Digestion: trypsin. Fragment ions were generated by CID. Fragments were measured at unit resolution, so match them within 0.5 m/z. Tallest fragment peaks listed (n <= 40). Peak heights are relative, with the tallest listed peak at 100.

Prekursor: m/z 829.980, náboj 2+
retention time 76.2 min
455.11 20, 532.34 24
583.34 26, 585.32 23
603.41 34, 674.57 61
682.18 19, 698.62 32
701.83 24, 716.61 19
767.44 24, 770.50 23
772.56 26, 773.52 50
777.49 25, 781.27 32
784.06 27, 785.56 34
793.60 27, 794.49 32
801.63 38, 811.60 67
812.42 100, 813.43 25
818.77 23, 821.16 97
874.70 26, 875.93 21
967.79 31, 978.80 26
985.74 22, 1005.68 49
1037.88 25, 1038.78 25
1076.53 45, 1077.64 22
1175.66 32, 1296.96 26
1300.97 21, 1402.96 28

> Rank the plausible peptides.
1. LGLSLVAMTVAASVQAK, 99%

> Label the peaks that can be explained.
y5 532.34; b6 583.34; y6-H2O 585.32; y6 603.41; y7 674.57; b8-H2O 767.44; y8 773.52; b8 785.56; precursor-H2O++ 821.16; y9 874.70; b10 985.74; y10 1005.68; b11-H2O 1038.78; y11 1076.53; y11 isotope 1077.64; y12 1175.66